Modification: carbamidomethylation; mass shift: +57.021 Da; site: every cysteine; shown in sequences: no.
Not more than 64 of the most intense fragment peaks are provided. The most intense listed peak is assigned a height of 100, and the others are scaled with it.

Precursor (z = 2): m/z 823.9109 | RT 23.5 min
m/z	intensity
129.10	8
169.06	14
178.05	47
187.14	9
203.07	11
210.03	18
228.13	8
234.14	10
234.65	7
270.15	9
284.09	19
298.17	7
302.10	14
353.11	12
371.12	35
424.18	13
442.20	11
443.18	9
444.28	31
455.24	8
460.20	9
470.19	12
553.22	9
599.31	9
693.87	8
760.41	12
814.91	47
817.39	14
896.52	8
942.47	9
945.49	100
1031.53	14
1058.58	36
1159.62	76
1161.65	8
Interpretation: EGDSVTIGQCRPLSK
Reliability: very strong
Molecular formula: C67H115N21O25S | Precursor error: -1.3 ppm | Explained intensity: 64% | Cleavages seen: 7 of 14 | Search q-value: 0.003 | Taxon: Dictyostelium discoideum | Precursor neutral mass: 1645.807 Da | Order taken from the database: E1-D3, S4-V5, G8-Q9, C10-R11, P12-L13, S14-K15
Labelled peaks: 945.49 -> y8, 1159.62 -> y10, 814.91 -> prec-H2O 2+, 1058.58 -> y9, 371.12 -> b4-H2O, 444.28 -> y4, 284.09 -> b3-H2O, 302.10 -> b3, 169.06 -> b2-H2O, 760.41 -> y6, 470.19 -> b5-H2O, 203.07 -> internal-DS, 234.14 -> y2, 129.10 -> y1-H2O, 298.17 -> internal-PLS

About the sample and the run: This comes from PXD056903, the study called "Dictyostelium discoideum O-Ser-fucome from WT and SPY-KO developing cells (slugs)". The sample was obtained from Dictyostelium discoideum. The sample: strain: AX3; genotype: wild type; treatment: immunoprecipitation with anti-O-Ser-fucose antibody; extract: anti-FOS immunoprecipitate. The digest was prepared with trypsin. Recorded with HCD fragmentation (instrument: Q Exactive Plus).